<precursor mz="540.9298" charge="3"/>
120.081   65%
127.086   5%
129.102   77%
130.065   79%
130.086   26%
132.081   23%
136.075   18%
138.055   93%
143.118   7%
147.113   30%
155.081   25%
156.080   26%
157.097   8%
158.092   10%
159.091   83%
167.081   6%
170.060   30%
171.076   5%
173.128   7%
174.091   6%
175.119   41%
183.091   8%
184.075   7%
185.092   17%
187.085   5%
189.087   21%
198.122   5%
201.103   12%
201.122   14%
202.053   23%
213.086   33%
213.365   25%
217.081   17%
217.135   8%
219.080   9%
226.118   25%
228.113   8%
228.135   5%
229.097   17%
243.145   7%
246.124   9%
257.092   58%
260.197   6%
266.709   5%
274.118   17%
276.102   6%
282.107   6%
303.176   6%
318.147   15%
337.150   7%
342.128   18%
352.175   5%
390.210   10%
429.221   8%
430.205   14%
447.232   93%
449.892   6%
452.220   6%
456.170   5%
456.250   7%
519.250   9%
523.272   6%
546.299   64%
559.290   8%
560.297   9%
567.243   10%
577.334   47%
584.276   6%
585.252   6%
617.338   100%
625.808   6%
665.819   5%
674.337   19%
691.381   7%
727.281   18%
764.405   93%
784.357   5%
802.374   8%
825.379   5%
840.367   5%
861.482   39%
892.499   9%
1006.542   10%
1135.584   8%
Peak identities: 175.119 y1 | 303.176 y3 | 390.210 y4 | 447.232 y5 | 546.299 y6 | 617.338 y7 | 764.405 y8 | 892.499 y9 | 1006.542 y10 | 1135.584 y11 | 625.808 y12^2 | 674.337 y13^2 | 449.892 y13^3 | 274.118 b2 | 158.092 y1-NH3 | 429.221 y5-H2O | 430.205 y5-NH3 | 559.290 y11-H2O^2 | 665.819 y13-NH3^2 | 246.124 a2 | 228.135 internal-AVG | 342.128 internal-PDE | 456.170 internal-PDEN | 120.081 F immonium | 159.091 W immonium
Peptide: WSPDENKFAVGSGAR (confidence 99%)
Modifications: none | Chemical formula: C71H105N21O23 | Backbone bonds with an ion: 12 of 14 | Protein: Actin-related protein 2/3 complex subunit (DPMN_024500, A0A9D4RBN6) | Residues: 105-119

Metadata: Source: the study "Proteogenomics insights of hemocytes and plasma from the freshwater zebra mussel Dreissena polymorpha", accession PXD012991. The material is from Dreissena polymorpha. Proteins were cut into peptides with trypsin. The instrument in this experiment was Q Exactive.